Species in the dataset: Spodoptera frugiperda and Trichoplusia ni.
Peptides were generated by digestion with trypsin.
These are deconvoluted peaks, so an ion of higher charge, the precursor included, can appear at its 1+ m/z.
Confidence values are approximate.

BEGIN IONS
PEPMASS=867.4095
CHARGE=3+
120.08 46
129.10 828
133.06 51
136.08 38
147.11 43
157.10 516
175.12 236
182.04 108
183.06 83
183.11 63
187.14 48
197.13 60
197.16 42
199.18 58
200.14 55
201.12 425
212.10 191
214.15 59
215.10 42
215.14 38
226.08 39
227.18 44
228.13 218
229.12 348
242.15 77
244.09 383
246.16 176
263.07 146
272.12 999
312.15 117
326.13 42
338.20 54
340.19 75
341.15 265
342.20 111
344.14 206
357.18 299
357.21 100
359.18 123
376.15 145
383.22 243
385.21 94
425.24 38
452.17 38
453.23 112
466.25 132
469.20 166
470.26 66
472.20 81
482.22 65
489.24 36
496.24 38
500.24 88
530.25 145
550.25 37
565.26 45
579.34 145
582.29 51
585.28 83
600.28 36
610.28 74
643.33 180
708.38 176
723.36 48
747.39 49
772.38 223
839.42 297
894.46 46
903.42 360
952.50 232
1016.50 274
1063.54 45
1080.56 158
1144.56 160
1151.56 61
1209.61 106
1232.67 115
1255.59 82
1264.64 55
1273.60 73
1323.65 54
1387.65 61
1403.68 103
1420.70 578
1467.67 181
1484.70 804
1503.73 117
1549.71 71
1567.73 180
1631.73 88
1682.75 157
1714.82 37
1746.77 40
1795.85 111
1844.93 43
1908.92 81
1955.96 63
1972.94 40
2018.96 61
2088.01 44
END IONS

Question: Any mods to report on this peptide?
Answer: Affirmative: oxidation on M10 and oxidation on M19.

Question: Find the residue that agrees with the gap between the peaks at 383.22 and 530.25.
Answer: The separation is 147.03, consistent with methionine (M) with oxidation at residue mass 147.04.

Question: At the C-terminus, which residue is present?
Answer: Arginine, R.

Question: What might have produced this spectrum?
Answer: {"GVDLDQLLDM(+15.99)PNEQLMELM(+15.99)HAR": 0.99}

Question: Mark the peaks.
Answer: y1 175.12 | y2 246.16 | y3 383.22 | y4 530.25 | y5 643.33 | y6 772.38 | y7 903.42 | y8 1016.50 | y9 1144.56 | y10 1273.60 | y11 1387.65 | y12 1484.70 | y13 1631.73 | y14 1746.77 | y16 1972.94 | b2 157.10 | b3 272.12 | b4 385.21 | b5 500.24 | y4-CH4SO 466.25 | y5-CH4SO 579.34 | y6-CH4SO 708.38 | y7-CH4SO 839.42 | y8-CH4SO 952.50 | y9-CH4SO 1080.56 | y10-CH4SO 1209.61 | y10-H2O 1255.59 | y11-CH4SO 1323.65 | y12-CH4SO 1420.70 | y12-NH3 1467.67 | y13-CH4SO 1567.73 | y14-CH4SO 1682.75 | y15-CH4SO 1795.85 | y16-CH4SO 1908.92 | b5-H2O 482.22 | b7-H2O 723.36 | a2 129.10 | a4 357.21 | internal LL-CO 199.18 | internal DL-CO 201.12 | internal PN 212.10 | internal QL-CO 214.15 | internal VD 215.10 | internal LL 227.18 | internal DL 229.12 | internal QL 242.15 | internal DQ 244.09 | internal DM(+15.99) 263.07 | internal PNE 341.15 | internal LLD 342.20 | internal DLD 344.14 | internal LDQ 357.18 | internal LDM(+15.99) 376.15 | internal PNEQ 469.20 | internal LDQL 470.26 | internal LLDM(+15.99) 489.24 | internal PNEQL 582.29

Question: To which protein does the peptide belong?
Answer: 40S ribosomal protein S15 (LOC118274406, Q962R4, Spodoptera frugiperda), residues 21 to 42.

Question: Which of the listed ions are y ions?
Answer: y1, y2, y3, y4, y5, y6, y7, y8, y9, y10, y11, y12, y13, y14 and y16.

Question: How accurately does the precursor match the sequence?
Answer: m/z (calc) = 867.4100; error = -0.5 ppm.

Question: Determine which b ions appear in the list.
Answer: b2, b3, b4 and b5.